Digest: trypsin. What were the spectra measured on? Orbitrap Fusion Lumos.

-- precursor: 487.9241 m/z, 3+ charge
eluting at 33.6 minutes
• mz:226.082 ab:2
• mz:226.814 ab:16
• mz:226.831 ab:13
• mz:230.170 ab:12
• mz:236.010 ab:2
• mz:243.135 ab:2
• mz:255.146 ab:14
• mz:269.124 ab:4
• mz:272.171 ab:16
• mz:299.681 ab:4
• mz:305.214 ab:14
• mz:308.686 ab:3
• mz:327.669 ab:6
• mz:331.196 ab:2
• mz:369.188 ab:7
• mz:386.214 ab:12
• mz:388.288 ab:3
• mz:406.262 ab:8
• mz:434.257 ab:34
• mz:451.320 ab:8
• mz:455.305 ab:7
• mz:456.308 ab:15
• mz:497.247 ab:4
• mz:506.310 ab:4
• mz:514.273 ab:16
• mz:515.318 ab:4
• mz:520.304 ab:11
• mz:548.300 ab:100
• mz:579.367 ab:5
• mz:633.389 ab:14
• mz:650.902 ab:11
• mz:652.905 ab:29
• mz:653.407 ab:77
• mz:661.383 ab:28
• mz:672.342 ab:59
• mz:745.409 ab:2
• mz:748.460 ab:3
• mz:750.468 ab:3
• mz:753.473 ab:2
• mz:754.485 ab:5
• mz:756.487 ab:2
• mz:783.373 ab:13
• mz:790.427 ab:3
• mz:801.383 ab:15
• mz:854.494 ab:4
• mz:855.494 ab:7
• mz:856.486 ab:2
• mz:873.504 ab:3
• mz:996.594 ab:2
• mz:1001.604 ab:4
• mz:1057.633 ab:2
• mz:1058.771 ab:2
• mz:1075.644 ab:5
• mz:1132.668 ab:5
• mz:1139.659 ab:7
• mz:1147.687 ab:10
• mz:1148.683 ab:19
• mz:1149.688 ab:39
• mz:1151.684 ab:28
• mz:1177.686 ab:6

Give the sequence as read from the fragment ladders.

Precursor neutral mass is 1460.750 Da (m/z 487.9241, charge state 3+).

y series (read from the C-terminus; start 19.018, water plus a proton):
y2 272.171: +253.153 = a gap that could be P + R
y3 386.214: +114.043 = N
y4 514.273: +128.059 = Q
y6 672.342: +158.069 = a gap that could be A + S, or G + T
y7 801.383: +129.041 = E
MH+ - last y ion: 660.37 = a gap that this step does not resolve

b ladder (N-terminus first), start = proton (1.007):
b1 434.257: +433.250 = E with the terminal +304.21
b2 548.300: +114.043 = N
b3 661.383: +113.083 = L/I
b4 790.427: +129.044 = E

Sequence with mass gaps: (+304.21)-ENLE(158.069 Da)QN(253.153 Da). L stands for leucine or isoleucine, which have the same mass.

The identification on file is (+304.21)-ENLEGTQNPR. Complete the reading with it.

- GT: calculated 158.069, observed 158.069
- PR: calculated 253.154, observed 253.153
Total: 1460.754 Da calculated, 1460.750 Da from the precursor.

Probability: 0.99
What each peak is:
* 548.300 = b2+
* 672.342 = y6+
* 434.257 = b1+
* 661.383 = b3+
* 272.171 = y2+
* 514.273 = y4+
* 801.383 = y7+
* 633.389 = a3+
* 305.214 = cleaved tag
* 255.146 = y2-NH3+
* 783.373 = y7-H2O+
* 386.214 = y3+
* 520.304 = a2+
* 406.262 = a1+
* 369.188 = y3-NH3+
* 327.669 = y6-H2O++
* 497.247 = y4-NH3+
* 790.427 = b4+
* 243.135 = internal LE